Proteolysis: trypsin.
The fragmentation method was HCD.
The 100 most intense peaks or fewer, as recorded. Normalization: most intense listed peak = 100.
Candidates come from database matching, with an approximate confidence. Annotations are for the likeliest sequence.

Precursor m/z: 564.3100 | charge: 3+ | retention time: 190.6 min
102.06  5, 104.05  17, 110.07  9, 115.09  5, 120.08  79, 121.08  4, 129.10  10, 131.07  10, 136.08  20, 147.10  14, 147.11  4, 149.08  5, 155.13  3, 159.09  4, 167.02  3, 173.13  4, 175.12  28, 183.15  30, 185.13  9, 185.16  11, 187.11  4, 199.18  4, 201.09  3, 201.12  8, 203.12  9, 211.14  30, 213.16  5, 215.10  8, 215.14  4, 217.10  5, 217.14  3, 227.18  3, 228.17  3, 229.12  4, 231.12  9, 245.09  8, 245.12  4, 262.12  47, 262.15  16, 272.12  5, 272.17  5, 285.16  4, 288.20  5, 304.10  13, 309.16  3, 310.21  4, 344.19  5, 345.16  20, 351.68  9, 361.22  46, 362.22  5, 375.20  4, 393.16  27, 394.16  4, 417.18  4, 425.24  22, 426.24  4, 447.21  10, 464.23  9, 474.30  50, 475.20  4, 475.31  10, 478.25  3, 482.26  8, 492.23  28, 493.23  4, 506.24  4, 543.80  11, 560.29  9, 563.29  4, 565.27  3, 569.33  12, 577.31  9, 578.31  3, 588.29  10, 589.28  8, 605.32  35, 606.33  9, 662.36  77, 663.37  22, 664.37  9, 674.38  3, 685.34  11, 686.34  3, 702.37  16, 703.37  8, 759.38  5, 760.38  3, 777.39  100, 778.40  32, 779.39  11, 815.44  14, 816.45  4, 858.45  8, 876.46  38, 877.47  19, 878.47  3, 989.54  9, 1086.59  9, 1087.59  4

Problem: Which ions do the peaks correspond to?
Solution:
y1 175.12
y2 262.15
y3 361.22
y4 474.30
y6 662.36
y7 777.39
y8 876.46
y9 989.54
y10++ 543.80
b2 262.12
b3 393.16
b4 492.23
b5 605.32
b6 702.37
y2-NH3 245.12
y3-NH3 344.19
y7-H2O 759.38
y8-H2O 858.45
b2-NH3 245.09
b4-NH3 475.20
b5-NH3 588.29
b6-NH3 685.34
a4 464.23
a5 577.31
internal-IP-CO 183.15
internal-VI-CO 185.16
internal-VS 187.11
internal-MV-CO 203.12
internal-IP 211.14
internal-VI 213.16
internal-VD 215.10
internal-MV 231.12
internal-VDG 272.12
internal-DGM 304.10
internal-VIP 310.21
internal-NMV 345.16
internal-DGMI 417.18
internal-PLVD 425.24
internal-PLVDG 482.26
imm. M 104.05
imm. F 120.08
imm. F iso1 121.08
y3 iso1 362.22
b3 iso1 394.16
internal-PLVD iso1 426.24
y4 iso1 475.31
b4 iso1 493.23
a5 iso1 578.31
b5 iso1 606.33
y6 iso1 663.37
y6 iso2 664.37
b6-NH3 iso1 686.34
b6 iso1 703.37
y7-H2O iso1 760.38
y7 iso1 778.40
y7 iso2 779.39
y8 iso1 877.47
y8 iso2 878.47

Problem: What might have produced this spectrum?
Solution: FNMVIPLVDGMIVSR [90%]

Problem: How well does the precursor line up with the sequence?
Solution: theoretical_mz=564.3055; error=+8.0 ppm.

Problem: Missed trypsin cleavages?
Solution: No, none.

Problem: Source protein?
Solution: Ral GTPase-activating protein subunit beta (RALGAPB, Q86X10), residues 1413 to 1427.

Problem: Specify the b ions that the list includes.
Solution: b2, b3, b4, b5 and b6.